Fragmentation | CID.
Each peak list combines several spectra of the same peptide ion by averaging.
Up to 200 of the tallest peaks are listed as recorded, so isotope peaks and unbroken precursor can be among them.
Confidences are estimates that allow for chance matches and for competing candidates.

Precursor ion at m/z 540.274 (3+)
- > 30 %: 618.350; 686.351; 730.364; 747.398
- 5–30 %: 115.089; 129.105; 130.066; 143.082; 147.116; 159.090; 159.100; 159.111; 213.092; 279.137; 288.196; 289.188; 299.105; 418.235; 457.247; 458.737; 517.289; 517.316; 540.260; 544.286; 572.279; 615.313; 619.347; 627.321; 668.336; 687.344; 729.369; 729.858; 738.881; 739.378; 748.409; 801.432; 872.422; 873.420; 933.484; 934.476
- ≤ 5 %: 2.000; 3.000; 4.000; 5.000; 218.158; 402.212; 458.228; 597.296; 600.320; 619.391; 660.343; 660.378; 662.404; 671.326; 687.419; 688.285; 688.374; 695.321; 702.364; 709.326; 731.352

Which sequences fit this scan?
AASAKDAAWETVEAAK 99%

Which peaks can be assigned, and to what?
147.116 → y1
218.158 → y2
289.188 → y3
418.235 → y4
517.289 → y5
618.350 → y6
747.398 → y7
933.484 → y8
738.881 → y14++
143.082 → b2
544.286 → b6
615.313 → b7
686.351 → b8
872.422 → b9
129.105 → y1-H2O
600.320 → y6-H2O
729.369 → y7-H2O
730.364 → y7-NH3
458.228 → y8-H2O++
458.737 → y8-NH3++
729.858 → y14-H2O++
597.296 → b7-H2O
668.336 → b8-H2O
115.089 → a2
159.090 → immonium W
619.347 → y6 M+1
687.344 → b8 M+1
739.378 → y14++ M+1
748.409 → y7 M+1
873.420 → b9 M+1
934.476 → y8 M+1

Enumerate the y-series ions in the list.
y1, y2, y3, y4, y5, y6, y7, y8 and y14.